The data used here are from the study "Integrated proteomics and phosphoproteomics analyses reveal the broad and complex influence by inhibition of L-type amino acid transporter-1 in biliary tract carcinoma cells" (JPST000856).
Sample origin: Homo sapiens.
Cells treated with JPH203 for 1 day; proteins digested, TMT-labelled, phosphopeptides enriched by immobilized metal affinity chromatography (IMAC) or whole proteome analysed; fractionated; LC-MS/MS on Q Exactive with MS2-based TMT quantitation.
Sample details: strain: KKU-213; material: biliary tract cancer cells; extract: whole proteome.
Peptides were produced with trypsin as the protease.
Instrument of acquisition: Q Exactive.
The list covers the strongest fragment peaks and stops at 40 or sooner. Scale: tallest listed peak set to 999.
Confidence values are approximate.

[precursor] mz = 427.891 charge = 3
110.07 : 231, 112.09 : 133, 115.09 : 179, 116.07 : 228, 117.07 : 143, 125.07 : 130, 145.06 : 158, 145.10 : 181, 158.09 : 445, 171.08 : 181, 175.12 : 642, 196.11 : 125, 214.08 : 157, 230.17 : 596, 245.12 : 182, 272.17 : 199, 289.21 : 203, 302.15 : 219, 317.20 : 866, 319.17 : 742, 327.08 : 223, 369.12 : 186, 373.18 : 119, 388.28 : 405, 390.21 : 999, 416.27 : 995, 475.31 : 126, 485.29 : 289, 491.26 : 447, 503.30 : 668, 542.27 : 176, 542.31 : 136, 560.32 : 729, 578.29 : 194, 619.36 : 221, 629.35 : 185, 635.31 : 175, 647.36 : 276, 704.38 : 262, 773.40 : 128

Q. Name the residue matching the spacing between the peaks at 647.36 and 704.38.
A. Taking the difference yields 57.02, in agreement with glycine (G), residue mass 57.02.

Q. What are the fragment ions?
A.
| m/z | ion |
|---|---|
| 112.09 | immonium R-NH3 |
| 117.07 | int(SG-CO) |
| 145.06 | int(SG) |
| 158.09 | y1-NH3 |
| 175.12 | y1 |
| 230.17 | intact tag |
| 245.12 | y2-NH3 |
| 289.21 | a1 |
| 302.15 | y3-NH3 |
| 317.20 | b1 |
| 319.17 | y3 |
| 373.18 | y4-NH3 |
| 388.28 | a2 |
| 390.21 | y4 |
| 416.27 | b2 |
| 475.31 | a3 |
| 485.29 | b3-H2O |
| 491.26 | y5 |
| 503.30 | b3 |
| 542.31 | b4-H2O |
| 560.32 | b4 |
| 578.29 | y6 |
| 619.36 | a5 |
| 629.35 | b5-H2O |
| 635.31 | y7 |
| 647.36 | b5 |
| 704.38 | b6 |
| 773.40 | b7-H2O |

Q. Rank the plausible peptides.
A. (tmt)-SVSGSGSTAGSR
ID confidence: confident
Also possible: none close

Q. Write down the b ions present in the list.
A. b1, b2, b3, b4, b5 and b6.